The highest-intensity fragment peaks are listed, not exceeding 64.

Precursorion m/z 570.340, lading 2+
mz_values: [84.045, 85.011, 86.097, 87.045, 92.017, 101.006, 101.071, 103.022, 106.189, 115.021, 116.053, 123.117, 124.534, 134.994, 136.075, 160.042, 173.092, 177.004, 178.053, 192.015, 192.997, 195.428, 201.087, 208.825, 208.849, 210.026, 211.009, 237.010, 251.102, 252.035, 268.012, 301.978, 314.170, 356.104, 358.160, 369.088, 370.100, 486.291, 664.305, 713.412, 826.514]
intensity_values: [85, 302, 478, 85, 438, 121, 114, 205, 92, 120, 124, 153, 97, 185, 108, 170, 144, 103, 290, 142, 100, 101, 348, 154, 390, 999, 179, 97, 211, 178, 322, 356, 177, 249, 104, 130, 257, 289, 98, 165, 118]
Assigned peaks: {"y4": 486.291, "y6 +VQ": 713.412, "b2 +AE": 201.087, "b3 +L": 314.170, "a2": 173.092, "immonium E-H2O": 84.045, "immonium L/I": 86.097, "immonium Q": 101.071}
Likeliest peptide: AELIVQPELK
Confidence: 0.40
Precursor neutral mass: 1138.665 Da

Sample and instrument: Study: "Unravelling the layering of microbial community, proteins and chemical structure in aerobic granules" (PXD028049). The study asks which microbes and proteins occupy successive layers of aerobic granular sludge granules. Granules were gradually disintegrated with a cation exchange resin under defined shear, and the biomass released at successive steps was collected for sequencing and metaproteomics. The protease here was trypsin. Source instrument: Q Exactive HF.